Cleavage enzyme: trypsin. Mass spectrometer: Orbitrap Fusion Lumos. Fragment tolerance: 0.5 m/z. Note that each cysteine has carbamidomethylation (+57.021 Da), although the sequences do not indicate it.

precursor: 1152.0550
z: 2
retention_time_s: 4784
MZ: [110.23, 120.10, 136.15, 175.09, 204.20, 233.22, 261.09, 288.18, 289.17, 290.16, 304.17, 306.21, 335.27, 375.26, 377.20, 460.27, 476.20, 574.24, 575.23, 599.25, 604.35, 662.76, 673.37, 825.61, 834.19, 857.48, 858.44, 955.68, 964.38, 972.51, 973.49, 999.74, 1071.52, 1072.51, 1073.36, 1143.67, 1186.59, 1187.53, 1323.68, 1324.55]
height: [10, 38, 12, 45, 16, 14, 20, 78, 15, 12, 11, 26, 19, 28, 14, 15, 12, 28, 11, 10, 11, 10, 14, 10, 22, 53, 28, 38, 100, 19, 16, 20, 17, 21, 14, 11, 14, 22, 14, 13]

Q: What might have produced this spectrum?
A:
#1 ASFAPYNTQHDVDALVNAVDR	near certain

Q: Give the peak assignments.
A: y17++ 964.38 | b3-H2O+ 288.18 | y8+ 857.48 | y1+ 175.09 | immonium F 120.10 | y8+ M+1 858.44 | y5+ 574.24 | b3+ 306.21 | y18++ 999.74 | y9+ 972.51 | y10+ 1071.52 | y4+ 460.27 | y11+ 1186.59 | b4+ 377.20 | y6+ 673.37 | y12+ 1323.68 | y12+ M+1 1324.55 | immonium Y 136.15 | y2+ 290.16 | y5+ M+1 575.23 | immonium H 110.23

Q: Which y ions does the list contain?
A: y1, y2, y4, y5, y6, y8, y9, y10, y11, y12, y17 and y18.

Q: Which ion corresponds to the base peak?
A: m/z 964.38: y17++, the last 17 residues (PYNTQHDVDALVNAVDR), charge 2+.